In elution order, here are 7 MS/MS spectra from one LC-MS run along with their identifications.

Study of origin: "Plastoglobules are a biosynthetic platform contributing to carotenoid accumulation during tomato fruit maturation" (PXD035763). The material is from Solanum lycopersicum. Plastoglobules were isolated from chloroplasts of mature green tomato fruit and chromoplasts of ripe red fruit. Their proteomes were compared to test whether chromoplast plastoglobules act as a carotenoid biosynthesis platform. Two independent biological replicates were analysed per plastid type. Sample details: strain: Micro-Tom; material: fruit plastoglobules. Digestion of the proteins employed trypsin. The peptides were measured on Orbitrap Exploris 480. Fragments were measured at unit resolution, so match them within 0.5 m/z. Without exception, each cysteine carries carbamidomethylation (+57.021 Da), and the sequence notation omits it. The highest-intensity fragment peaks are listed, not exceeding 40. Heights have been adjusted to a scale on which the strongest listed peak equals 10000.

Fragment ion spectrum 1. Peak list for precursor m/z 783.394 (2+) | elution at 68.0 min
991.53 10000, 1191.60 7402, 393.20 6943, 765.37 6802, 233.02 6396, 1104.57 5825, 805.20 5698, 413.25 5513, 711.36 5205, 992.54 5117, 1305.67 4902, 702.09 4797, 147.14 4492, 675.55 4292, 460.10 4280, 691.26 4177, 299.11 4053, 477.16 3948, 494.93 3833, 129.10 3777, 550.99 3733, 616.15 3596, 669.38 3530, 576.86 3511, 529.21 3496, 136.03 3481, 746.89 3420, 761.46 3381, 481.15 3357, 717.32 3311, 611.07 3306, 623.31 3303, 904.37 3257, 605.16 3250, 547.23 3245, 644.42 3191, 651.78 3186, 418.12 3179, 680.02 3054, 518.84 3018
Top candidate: YPNSLSVNSDTLQK
Probability correct: 0.99
Taxon: Solanum lycopersicum
Assigned peaks: 991.53 y9, 1191.60 y11, 233.02 a2, 1104.57 y10, 805.20 y7, 992.54 y9 13C, 1305.67 y12, 702.09 y13++, 147.14 y1, 691.26 y6, 129.10 y1-H2O, 761.46 b7, 904.37 y8, 547.23 a5

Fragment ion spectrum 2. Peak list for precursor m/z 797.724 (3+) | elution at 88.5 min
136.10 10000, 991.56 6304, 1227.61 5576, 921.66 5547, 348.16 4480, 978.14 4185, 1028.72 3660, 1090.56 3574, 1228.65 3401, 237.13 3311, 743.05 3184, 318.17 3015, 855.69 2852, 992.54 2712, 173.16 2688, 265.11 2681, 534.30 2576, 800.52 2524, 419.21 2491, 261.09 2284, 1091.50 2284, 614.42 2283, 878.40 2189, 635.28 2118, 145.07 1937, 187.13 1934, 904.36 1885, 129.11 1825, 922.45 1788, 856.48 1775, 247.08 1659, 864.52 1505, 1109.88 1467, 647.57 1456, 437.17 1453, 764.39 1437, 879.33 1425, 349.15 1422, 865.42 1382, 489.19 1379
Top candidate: ATYTLNQDGTVHVLNETWSGGK
Probability correct: 0.99
Taxon: Solanum lycopersicum
Assigned peaks: 136.10 Imm-Y, 991.56 y9, 1227.61 y11, 921.66 y17++, 348.16 y4, 978.14 y18++, 1028.72 y19++, 1090.56 y10, 1228.65 y11 13C, 743.05 y14++, 318.17 b3-H2O or y6++, 992.54 y9 13C, 173.16 b2, 534.30 y5, 800.52 y15++, 419.21 b4-H2O, 261.09 y3, 1091.50 y10 13C, 614.42 y11++, 878.40 y8, 635.28 y6, 145.07 a2, 187.13 y2-NH3, 129.11 y1-H2O, 864.52 y16++, 1109.88 y20++, 437.17 b4, 764.39 y7, 879.33 y8 13C

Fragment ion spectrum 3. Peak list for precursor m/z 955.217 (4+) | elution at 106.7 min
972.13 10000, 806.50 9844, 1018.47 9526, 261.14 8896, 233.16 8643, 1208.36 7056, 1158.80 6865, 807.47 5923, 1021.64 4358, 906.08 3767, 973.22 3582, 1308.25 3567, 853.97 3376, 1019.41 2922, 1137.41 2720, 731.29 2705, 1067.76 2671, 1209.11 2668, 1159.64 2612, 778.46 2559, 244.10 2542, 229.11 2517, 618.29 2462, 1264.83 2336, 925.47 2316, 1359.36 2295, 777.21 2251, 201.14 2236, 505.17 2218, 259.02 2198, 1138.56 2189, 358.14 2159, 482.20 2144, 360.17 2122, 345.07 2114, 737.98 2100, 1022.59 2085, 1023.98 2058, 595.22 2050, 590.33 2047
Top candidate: IFVEELGANETSLVNCVPKEDFGGGHPDPNLTYAK
Probability correct: 0.90
Taxon: Solanum lycopersicum
Assigned peaks: 972.13 y18++, 806.50 y7, 1018.47 y9, 261.14 b2, 233.16 a2, 1208.36 y22++, 1158.80 y21++, 807.47 y7 13C, 1021.64 y19++, 906.08 y25+++, 1308.25 y24++, 1019.41 y9 13C, 731.29 b6, 1067.76 y30+++, 244.10 b2-NH3, 618.29 b5, 1264.83 y23++, 201.14 y2-NH3, 482.20 y4, 360.17 b3, 595.22 y5, 590.33 a5

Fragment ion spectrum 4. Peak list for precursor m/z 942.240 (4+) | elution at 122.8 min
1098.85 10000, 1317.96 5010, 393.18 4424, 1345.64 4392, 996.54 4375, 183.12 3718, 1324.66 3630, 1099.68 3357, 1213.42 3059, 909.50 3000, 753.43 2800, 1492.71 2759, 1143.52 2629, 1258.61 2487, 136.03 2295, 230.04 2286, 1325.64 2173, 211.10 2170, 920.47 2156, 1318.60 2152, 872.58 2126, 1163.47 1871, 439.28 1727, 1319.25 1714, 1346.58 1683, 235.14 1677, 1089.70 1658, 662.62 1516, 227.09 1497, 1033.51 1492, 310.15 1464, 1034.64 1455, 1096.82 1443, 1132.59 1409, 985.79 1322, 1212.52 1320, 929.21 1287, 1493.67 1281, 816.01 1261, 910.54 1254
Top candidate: YAAISQDNGLVPIVEPEILLDGEHNIDRTFEVAK
Probability correct: 0.90
Taxon: Solanum lycopersicum
Assigned peaks: 1098.85 y19++, 1317.96 y23++, 1324.66 b13-H2O, 136.03 Imm-Y, 1325.64 b13-H2O 13C, 920.47 b9, 872.58 y15++, 1163.47 y20++, 235.14 b2, 1089.70 y19-H2O++, 1033.51 b10, 1132.59 b11, 985.79 y17++, 1212.52 y21++ or b12-NH3, 929.21 y16++, 816.01 y14++

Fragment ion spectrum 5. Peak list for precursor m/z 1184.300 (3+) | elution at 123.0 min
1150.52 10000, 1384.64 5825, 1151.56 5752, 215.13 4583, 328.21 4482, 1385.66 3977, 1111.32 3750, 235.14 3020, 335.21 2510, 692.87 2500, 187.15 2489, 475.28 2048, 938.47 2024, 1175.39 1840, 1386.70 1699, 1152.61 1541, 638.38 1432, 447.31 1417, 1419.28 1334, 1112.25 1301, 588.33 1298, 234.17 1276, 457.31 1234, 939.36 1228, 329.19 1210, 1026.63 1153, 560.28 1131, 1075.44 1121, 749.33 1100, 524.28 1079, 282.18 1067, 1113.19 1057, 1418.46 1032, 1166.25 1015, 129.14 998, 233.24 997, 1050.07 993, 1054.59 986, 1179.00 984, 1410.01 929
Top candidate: TLLFLQDNGSLKPLAIELSLPHPDGDQFGVTSK
Probability correct: 0.90
Taxon: Solanum lycopersicum
Assigned peaks: 1150.52 y11, 1384.64 y13, 1151.56 y11 13C, 215.13 b2, 328.21 b3, 1385.66 y13 13C, 1111.32 y21++, 335.21 y3, 692.87 y13++, 187.15 a2, 475.28 b4, 938.47 y9, 1175.39 y22++, 638.38 y6, 447.31 a4, 588.33 b5, 234.17 y2, 457.31 b4-H2O, 939.36 y9 13C, 1075.44 y30+++ or b20-H2O++, 749.33 y14++ or y7-NH3, 1418.46 y27++, 1166.25 y22-H2O++, 129.14 y1-H2O

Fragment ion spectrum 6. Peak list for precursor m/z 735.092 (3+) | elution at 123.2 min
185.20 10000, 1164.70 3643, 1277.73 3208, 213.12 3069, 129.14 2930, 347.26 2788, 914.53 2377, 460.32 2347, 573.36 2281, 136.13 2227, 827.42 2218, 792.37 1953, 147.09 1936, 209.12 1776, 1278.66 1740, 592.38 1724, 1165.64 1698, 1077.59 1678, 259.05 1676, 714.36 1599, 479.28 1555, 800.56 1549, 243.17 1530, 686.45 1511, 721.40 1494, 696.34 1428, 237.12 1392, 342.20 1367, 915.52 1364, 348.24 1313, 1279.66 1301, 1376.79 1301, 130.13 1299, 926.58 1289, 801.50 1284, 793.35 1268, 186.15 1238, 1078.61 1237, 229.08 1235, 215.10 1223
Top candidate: VIEELDKVLSYNNLLISLK
Probability correct: 0.99
Taxon: Solanum lycopersicum
Assigned peaks: 185.20 a2, 1164.70 y10, 1277.73 y11, 213.12 b2, 129.14 y1-H2O, 347.26 y3, 914.53 y8, 460.32 y4, 573.36 y5, 136.13 Imm-Y, 827.42 b7, 147.09 y1, 1278.66 y11 13C, 1165.64 y10 13C, 1077.59 y9, 800.56 y7, 243.17 y2-NH3, 686.45 y6, 342.20 b3, 915.52 y8 13C, 1376.79 y12, 926.58 b8, 1078.61 y9 13C

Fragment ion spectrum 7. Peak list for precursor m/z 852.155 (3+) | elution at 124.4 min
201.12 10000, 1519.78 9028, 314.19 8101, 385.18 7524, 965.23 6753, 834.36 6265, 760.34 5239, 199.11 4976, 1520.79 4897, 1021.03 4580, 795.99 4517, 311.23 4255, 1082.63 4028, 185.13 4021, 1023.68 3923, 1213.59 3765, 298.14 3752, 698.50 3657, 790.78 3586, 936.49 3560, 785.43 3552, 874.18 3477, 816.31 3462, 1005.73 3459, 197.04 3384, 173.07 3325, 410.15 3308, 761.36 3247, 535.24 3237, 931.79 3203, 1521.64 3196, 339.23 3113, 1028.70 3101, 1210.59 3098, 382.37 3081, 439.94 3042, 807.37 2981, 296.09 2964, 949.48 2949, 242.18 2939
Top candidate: SLLALQGPLAAPVLQYLTKDDLSK
Probability correct: 0.90
Taxon: Solanum lycopersicum
Assigned peaks: 201.12 b2, 1519.78 y13, 314.19 b3, 385.18 b4, 965.23 y18++, 760.34 y13++, 1520.79 y13 13C, 795.99 y14++, 1082.63 y9, 936.49 y17++, 785.43 y22+++, 173.07 a2, 1210.59 y10, 296.09 b3-H2O